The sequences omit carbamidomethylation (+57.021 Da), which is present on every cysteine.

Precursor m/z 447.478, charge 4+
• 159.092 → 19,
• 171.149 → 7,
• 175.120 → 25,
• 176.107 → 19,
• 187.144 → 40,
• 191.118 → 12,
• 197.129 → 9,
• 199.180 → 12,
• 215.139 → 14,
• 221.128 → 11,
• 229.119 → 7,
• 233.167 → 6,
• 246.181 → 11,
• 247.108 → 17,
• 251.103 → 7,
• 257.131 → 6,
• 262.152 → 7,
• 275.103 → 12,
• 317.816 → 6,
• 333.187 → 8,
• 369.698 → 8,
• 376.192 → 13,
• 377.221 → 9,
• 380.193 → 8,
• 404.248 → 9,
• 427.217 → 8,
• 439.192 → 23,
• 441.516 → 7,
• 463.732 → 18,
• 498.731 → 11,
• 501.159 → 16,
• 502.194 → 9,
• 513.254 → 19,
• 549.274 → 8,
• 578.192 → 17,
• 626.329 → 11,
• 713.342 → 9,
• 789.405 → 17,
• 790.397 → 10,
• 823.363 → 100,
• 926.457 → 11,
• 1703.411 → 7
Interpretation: FTIEQLEHYIHGGSR [0.99]
Mods: none
Molecular formula: C80H119N23O24
Explained intensity: 26%
Bonds covered: 8 of 14
Observed mass: 1785.883 Da
Peak annotations:
• 159.092 → 19 [unassigned],
• 171.149 → 7 [unassigned],
• 175.120 → 25 [y1],
• 176.107 → 19 [unassigned],
• 187.144 → 40 [unassigned],
• 191.118 → 12 [unassigned],
• 197.129 → 9 [unassigned],
• 199.180 → 12 [unassigned],
• 215.139 → 14 [unassigned],
• 221.128 → 11 [a2],
• 229.119 → 7 [unassigned],
• 233.167 → 6 [unassigned],
• 246.181 → 11 [unassigned],
• 247.108 → 17 [unassigned],
• 251.103 → 7 [unassigned],
• 257.131 → 6 [y5++],
• 262.152 → 7 [y2],
• 275.103 → 12 [unassigned],
• 317.816 → 6 [unassigned],
• 333.187 → 8 [unassigned],
• 369.698 → 8 [unassigned],
• 376.192 → 13 [y4],
• 377.221 → 9 [unassigned],
• 380.193 → 8 [int(LEH)],
• 404.248 → 9 [unassigned],
• 427.217 → 8 [unassigned],
• 439.192 → 23 [unassigned],
• 441.516 → 7 [unassigned],
• 463.732 → 18 [y8++],
• 498.731 → 11 [unassigned],
• 501.159 → 16 [unassigned],
• 502.194 → 9 [unassigned],
• 513.254 → 19 [y5],
• 549.274 → 8 [unassigned],
• 578.192 → 17 [unassigned],
• 626.329 → 11 [y6],
• 713.342 → 9 [y12++],
• 789.405 → 17 [y7],
• 790.397 → 10 [unassigned],
• 823.363 → 100 [unassigned],
• 926.457 → 11 [y8],
• 1703.411 → 7 [unassigned]

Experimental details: Organism: Cupriavidus metallidurans CH34. Proteolytic enzyme: trypsin. MS2 spectra: HCD, acquired on Orbitrap Exploris 480.